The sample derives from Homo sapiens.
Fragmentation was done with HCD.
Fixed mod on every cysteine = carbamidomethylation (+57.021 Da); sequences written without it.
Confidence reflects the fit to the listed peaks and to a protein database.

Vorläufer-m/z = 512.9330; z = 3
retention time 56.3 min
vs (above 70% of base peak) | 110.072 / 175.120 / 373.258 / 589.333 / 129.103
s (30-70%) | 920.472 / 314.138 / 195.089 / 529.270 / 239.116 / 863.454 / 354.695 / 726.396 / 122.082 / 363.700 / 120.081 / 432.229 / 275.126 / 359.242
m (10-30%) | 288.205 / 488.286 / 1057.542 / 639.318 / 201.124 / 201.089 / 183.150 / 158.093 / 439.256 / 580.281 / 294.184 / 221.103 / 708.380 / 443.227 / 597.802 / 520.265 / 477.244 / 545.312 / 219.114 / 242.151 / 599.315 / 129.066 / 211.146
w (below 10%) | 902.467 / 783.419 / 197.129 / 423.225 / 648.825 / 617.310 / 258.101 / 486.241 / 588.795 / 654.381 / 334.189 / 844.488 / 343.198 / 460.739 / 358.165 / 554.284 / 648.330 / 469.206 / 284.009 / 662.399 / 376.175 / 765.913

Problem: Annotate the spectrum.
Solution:
y1: 175.120
y3: 373.258
y4: 488.286
y5: 589.333
y6: 726.396
y6^2: 363.700
y7: 863.454
y7^2: 432.229
y8: 920.472
y8^2: 460.739
y9: 1057.542
y9^2: 529.270
y10^2: 597.802
y11^2: 648.330
b2: 129.066
b3: 242.151
b4: 343.198
b6: 617.310
y1-NH3: 158.093
y6-H2O: 708.380
y6-H2O^2: 354.695
y7-H2O^2: 423.225
y8-H2O: 902.467
y9-H2O^2: 520.265
y10-H2O^2: 588.795
y11-H2O^2: 639.318
b6-H2O: 599.315
internal HG: 195.089
internal TH-H2O: 221.103
internal TH: 239.116
internal HH: 275.126
internal THH-H2O: 358.165
internal THH: 376.175
internal HHGH: 469.206
H immonium: 110.072

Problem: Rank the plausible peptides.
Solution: GAITHHGHHTDVVR
Certainty: near certain, 99%